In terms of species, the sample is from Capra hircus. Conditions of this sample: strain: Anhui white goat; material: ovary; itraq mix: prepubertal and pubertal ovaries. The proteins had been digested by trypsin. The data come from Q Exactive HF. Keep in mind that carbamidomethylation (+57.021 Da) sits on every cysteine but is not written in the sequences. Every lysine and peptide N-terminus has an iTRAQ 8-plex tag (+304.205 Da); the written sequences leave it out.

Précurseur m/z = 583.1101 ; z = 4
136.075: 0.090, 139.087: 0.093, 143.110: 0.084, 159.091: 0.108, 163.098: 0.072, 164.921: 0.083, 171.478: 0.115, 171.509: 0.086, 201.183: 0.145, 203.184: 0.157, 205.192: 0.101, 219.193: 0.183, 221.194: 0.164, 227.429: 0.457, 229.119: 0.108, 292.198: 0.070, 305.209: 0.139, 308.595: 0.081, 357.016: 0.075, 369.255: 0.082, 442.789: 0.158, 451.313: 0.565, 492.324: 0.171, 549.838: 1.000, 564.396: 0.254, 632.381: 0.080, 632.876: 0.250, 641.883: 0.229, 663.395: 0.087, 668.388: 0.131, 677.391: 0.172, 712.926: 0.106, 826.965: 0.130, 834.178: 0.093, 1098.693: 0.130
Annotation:
549.838	b4^2+
451.313	y1
564.396	y2
632.876	b6-H2O^2+
641.883	b6^2+
677.391	b7^2+
492.324	b3^2+
442.789	b2^2+
305.209	tag ion
668.388	b7-H2O^2+
826.965	b10^2+
712.926	b8^2+
369.255	b1^2+
Proposed peptide: KFVDPSAALDLLK - 0.99
Formula: C87[13C]21H181N24[15N]3O28; Calculated mass: 2328.4185 Da; Precursor mass error: -3.1 ppm; Share of listed intensity explained: 56%; Bonds covered: 10 of 12; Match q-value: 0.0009; Measured neutral mass: 2328.411 Da; Residues the ladder does not order: P5-S6, L9-D10